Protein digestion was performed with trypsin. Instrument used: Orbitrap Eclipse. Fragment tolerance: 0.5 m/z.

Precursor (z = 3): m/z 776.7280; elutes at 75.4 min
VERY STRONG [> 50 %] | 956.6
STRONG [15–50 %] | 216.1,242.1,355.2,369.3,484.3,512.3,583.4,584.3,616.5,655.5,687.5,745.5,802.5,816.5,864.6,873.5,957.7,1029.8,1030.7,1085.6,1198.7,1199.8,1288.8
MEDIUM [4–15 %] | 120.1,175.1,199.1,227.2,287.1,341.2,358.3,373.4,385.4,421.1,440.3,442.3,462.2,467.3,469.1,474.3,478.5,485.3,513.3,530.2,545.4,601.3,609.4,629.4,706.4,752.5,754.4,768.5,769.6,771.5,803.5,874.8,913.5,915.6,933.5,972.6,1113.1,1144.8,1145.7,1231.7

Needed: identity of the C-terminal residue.
Lysine, K.

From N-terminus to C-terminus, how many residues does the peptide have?
26 residues in total.

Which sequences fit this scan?
1) NTAATAAPAAEAGSDGGLDAAATLLK 0.99

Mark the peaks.
ion	m/z
b2-NH3	199.1
b2	216.1
b3	287.1
b4-NH3	341.2
y3-H2O	355.2
b4	358.3
y3	373.4
b5-NH3	442.3
y4	474.3
b6-H2O	512.3
b6	530.2
y5	545.4
b7-H2O	583.4
b7	601.3
y6	616.5
y7	687.5
b9	769.6
y8	802.5
y8 isotope	803.5
y19++	864.6
y9	915.6
y10	972.6
y11	1029.8
y12	1144.8
y12 isotope	1145.7
y13	1231.7
y14	1288.8

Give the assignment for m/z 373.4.
Assignment for m/z 373.4: y3, i.e. the last 3 residues (LLK), charge 1+.